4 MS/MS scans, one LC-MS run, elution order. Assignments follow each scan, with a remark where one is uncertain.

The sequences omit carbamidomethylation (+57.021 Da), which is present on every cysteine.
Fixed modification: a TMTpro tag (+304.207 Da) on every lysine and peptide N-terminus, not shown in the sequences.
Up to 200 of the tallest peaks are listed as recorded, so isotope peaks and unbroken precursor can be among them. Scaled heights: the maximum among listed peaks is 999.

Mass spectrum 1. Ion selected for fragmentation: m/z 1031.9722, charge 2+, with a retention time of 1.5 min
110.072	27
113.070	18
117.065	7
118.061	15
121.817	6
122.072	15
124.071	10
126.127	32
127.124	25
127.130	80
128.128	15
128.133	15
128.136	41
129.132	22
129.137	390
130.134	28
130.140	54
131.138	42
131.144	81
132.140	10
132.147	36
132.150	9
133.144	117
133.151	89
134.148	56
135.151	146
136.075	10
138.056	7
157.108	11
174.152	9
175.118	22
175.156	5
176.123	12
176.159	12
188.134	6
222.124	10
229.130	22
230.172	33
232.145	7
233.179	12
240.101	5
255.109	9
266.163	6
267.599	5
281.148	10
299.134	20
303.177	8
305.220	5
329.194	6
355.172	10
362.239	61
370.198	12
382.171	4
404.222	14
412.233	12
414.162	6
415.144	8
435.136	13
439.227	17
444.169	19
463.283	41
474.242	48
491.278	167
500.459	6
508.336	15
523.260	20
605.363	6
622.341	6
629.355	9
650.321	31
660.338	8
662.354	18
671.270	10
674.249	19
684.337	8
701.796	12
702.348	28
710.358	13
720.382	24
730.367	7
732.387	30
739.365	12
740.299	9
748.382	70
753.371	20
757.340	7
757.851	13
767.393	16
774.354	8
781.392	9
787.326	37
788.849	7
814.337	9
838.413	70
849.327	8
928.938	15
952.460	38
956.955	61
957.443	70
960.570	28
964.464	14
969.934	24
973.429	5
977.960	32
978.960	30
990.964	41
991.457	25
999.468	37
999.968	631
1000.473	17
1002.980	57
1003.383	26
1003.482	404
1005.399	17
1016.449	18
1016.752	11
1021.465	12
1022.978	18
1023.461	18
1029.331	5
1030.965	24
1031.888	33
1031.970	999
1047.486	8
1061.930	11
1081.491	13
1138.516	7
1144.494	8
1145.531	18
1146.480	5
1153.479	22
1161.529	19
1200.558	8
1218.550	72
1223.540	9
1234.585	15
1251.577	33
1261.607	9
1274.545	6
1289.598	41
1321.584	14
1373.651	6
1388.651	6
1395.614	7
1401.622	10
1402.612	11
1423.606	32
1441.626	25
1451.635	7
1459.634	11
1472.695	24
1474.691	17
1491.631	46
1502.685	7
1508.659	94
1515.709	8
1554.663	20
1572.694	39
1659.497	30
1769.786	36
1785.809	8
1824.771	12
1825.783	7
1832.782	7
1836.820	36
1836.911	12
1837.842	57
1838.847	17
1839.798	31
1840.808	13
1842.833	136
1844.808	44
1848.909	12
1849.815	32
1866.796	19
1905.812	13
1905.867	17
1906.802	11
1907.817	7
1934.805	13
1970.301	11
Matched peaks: 175.12: y1 +R, 329.19: y3 +GP, 774.35: y7, 1016.45: y10 +NGA, 1402.61: y14, 701.80: y14++, 1572.69: y16 +P[Oxidation]G, 362.24: b1 +G, 491.28: b2 +E, 748.38: b5 +P[Oxidation]GS, 1047.49: b8 +P[Oxidation]GE, 1161.53: b9 +N, 1218.55: b10 +G, 1289.60: b11 +A, 1459.63: b13 +P[Oxidation]G, 157.11: y1-H2O, 710.36: y7-CH4SO, 757.34: y7-NH3, 781.39: y8-CH4SO, 838.41: y9-CH4SO, 952.46: y10-CH4SO, 1138.52: y12-CH4SO, 1395.61: y15-CH4SO, 1508.66: y16-CH4SO, 1554.66: y16-H2O, 730.37: b5-H2O, 1144.49: b9-NH3, 1200.56: b10-H2O, 1441.63: b13-H2O, 463.28: a2, 720.38: a5, 999.97: precursor-CH4SO++, 1022.98: precursor-H2O++, 1023.46: precursor-NH3++, 1031.97: precursor++, 126.13: reporter, 127.12: reporter, 127.13: reporter, 128.13: reporter, 128.13: reporter, 128.14: reporter, 129.13: reporter, 129.14: reporter, 130.13: reporter, 130.14: reporter, 131.14: reporter, 131.14: reporter, 132.14: reporter, 132.15: reporter, 132.15: reporter, 133.14: reporter, 133.15: reporter, 134.15: reporter, 135.15: reporter, 1000.47: precursor-CH4SO++ M+1
Peptide matches:
#1 GEP[Oxidation]GSP[Oxidation]GENGAP[Oxidation]GQM[Oxidation]GPR, probability 65%
#2 other, probability 35%

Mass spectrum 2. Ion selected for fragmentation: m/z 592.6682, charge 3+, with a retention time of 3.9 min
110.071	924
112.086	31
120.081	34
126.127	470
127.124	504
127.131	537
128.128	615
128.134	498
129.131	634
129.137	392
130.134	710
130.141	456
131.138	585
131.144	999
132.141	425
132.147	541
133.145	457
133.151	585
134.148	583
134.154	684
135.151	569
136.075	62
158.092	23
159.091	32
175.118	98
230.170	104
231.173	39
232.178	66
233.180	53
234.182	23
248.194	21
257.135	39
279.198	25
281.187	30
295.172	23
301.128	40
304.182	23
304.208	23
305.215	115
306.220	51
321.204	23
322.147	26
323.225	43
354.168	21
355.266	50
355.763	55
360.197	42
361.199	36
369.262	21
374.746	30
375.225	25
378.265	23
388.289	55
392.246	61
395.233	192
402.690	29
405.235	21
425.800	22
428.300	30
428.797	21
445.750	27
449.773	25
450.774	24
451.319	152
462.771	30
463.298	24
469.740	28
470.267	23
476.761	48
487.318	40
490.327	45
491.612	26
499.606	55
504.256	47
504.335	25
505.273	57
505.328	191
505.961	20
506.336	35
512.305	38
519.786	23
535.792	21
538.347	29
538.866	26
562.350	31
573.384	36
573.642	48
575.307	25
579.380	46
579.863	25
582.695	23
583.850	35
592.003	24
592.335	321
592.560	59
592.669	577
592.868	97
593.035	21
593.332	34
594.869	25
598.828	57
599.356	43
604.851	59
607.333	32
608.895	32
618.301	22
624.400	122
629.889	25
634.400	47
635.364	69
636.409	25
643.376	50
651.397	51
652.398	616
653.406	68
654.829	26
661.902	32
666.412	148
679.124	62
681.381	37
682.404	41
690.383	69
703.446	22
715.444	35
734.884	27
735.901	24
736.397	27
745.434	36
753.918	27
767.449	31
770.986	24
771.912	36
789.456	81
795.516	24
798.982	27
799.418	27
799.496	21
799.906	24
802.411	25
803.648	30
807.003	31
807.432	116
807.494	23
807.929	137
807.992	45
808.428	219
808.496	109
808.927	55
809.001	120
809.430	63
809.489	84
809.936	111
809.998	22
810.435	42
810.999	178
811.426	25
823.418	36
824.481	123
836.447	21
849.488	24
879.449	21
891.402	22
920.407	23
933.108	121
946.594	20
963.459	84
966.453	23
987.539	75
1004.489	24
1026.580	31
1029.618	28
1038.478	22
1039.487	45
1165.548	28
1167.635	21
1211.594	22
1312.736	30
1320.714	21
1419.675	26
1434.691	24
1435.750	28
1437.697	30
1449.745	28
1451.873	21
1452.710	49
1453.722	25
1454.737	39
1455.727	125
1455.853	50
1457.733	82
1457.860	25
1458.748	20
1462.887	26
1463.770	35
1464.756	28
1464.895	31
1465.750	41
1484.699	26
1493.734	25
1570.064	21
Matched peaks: 451.32: y1 +K, 579.38: y2 +Q, 666.41: y3 +S, 767.45: y4 +T, 824.48: y5 +G, 987.54: y6 +Y, 392.25: b1 +S, 505.33: b2 +I, 652.40: b3 +F, 789.46: b4 +H, 395.23: b4++, 476.76: b5++ +Y, 505.27: b6++ +G, 562.35: y2-NH3, 375.23: y4-H2O++, 487.32: b2-H2O, 634.40: b3-H2O, 654.83: b9-NH3++, 624.40: a3, 592.67: precursor+++, 301.13: int. HY, 110.07: imm(H), 120.08: imm(F), 136.08: imm(Y), 305.22: intact tag, 126.13: reporter, 127.12: reporter, 127.13: reporter, 128.13: reporter, 128.13: reporter, 129.13: reporter, 129.14: reporter, 130.13: reporter, 130.14: reporter, 131.14: reporter, 131.14: reporter, 132.14: reporter, 132.15: reporter, 133.15: reporter, 133.15: reporter, 134.15: reporter, 134.15: reporter, 135.15: reporter, 306.22: intact tag M+1, 506.34: b2 M+1, 653.41: b3 M+1
Peptide matches:
#1 SIFHYGTSQK, probability 99%
Cleavages seen: 9 of 9

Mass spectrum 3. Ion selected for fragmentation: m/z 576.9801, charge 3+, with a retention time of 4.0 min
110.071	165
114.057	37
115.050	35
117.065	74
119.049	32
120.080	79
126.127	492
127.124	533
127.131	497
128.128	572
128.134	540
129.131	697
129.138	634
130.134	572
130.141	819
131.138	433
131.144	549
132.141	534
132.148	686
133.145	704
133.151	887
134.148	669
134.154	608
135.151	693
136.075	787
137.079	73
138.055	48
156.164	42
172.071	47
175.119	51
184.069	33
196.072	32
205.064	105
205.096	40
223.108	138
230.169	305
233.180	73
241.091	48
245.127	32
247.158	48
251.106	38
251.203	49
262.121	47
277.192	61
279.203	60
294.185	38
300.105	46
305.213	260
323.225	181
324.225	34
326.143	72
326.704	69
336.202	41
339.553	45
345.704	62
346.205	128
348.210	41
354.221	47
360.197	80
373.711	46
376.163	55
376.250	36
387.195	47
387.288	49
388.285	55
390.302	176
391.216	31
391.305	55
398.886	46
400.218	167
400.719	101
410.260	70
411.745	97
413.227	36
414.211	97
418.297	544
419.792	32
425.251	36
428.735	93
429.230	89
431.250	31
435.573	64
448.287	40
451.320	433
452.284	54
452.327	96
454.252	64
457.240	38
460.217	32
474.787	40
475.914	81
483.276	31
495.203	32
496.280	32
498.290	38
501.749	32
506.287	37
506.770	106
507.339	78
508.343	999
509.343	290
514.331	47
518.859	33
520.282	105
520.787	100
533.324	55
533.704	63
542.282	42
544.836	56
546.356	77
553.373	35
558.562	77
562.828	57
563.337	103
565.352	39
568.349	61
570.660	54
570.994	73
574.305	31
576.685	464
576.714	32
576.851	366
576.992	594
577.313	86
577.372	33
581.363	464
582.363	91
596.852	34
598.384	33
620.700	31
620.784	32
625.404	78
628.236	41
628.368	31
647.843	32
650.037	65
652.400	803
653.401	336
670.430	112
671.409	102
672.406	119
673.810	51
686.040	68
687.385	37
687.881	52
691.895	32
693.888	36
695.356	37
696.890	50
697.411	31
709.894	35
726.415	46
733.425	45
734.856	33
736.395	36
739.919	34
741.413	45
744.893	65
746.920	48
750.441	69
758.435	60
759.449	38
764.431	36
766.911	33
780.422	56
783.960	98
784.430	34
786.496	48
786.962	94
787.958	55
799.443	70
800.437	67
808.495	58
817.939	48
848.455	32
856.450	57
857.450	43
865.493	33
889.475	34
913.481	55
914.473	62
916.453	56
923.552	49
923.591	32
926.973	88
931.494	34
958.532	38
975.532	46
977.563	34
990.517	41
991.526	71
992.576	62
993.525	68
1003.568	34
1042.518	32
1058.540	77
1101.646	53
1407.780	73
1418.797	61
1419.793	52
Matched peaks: 451.32: y1 +K, 508.34: y2 +G, 671.41: y3 +Y, 336.20: y3++, 758.44: y4 +S, 418.30: b1 +I, 581.36: b2 +Y, 652.40: b3 +A, 799.44: b4 +M[Oxidation], 856.45: b5 +G, 913.48: b6 +G, 741.41: y4-NH3, 1058.54: y8-H2O, 390.30: a1, 553.37: a2, 115.05: int. GG, 172.07: int. GGG, 205.06: int. M[Oxidation]G, 136.08: imm(Y), 305.21: intact tag, 126.13: reporter, 127.12: reporter, 127.13: reporter, 128.13: reporter, 128.13: reporter, 129.13: reporter, 129.14: reporter, 130.13: reporter, 130.14: reporter, 131.14: reporter, 131.14: reporter, 132.14: reporter, 132.15: reporter, 133.15: reporter, 133.15: reporter, 134.15: reporter, 134.15: reporter, 135.15: reporter, 137.08: imm(Y) M+1, 391.31: a1 M+1, 452.33: y1 M+1, 509.34: y2 M+1, 582.36: b2 M+1, 653.40: b3 M+1, 857.45: b5 M+1
Peptide matches:
#1 IYAM[Oxidation]GGGSYGK at M+1, probability 99%
Cleavages seen: 10 of 10

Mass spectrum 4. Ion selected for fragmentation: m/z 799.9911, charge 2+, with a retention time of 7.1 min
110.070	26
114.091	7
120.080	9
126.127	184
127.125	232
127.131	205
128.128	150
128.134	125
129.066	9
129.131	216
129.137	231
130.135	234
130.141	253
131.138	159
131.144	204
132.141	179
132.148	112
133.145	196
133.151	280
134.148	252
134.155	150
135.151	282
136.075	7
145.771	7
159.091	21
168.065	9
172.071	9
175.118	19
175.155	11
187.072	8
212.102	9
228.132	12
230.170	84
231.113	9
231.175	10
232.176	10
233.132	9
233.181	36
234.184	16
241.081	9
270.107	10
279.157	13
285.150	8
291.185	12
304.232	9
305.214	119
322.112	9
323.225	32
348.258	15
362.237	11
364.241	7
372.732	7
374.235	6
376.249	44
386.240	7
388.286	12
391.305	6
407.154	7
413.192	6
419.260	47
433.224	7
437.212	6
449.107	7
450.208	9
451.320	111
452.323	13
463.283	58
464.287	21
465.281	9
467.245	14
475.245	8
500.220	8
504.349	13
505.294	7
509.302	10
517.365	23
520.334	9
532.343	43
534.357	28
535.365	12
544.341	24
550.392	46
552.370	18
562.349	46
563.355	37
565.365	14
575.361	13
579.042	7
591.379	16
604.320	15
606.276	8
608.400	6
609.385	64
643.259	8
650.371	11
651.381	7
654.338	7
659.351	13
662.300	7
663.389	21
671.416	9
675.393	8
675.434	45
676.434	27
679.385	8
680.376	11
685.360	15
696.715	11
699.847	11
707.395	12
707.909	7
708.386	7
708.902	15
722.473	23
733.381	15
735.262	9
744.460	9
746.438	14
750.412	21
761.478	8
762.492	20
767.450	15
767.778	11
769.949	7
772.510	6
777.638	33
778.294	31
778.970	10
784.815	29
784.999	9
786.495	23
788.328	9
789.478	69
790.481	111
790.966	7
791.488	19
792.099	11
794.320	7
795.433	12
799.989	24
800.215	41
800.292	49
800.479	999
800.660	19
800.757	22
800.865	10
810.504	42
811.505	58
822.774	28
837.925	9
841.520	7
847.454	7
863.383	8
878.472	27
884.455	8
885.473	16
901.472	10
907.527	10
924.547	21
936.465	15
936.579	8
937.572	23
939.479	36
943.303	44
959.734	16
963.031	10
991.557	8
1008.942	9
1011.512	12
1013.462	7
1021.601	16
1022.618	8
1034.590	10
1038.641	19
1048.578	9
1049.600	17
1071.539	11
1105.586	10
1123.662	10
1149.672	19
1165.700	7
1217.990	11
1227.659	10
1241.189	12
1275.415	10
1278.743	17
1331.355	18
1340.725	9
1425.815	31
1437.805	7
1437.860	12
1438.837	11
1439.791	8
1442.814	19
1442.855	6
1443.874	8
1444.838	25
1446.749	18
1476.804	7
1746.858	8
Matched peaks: 451.32: y1 +K, 550.39: y2 +V, 810.50: y4 +PY, 924.55: y5 +N, 376.25: b1 +A, 463.28: b2 +S, 562.35: b3 +V, 675.43: b4 +L, 789.48: b5 +N, 1049.60: b7 +PY, 907.53: y5-NH3, 544.34: b3-H2O, 348.26: a1, 534.36: a3, 761.48: a5, 1021.60: a7, 799.99: precursor++, 136.08: imm(Y), 305.21: intact tag, 126.13: reporter, 127.13: reporter, 127.13: reporter, 128.13: reporter, 128.13: reporter, 129.13: reporter, 129.14: reporter, 130.14: reporter, 130.14: reporter, 131.14: reporter, 131.14: reporter, 132.14: reporter, 132.15: reporter, 133.15: reporter, 133.15: reporter, 134.15: reporter, 134.16: reporter, 135.15: reporter, 452.32: y1 M+1, 464.29: b2 M+1, 535.37: a3 M+1, 676.43: b4 M+1
Peptide matches:
#1 ASVLNPYVK, probability 99%
Cleavages seen: 7 of 8

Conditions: The sample was obtained from Homo sapiens. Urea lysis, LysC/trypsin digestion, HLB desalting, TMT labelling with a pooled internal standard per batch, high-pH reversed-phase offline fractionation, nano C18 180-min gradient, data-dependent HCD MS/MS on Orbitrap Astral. The protease used was trypsin. Spectra were recorded on Orbitrap Astral using HCD fragmentation.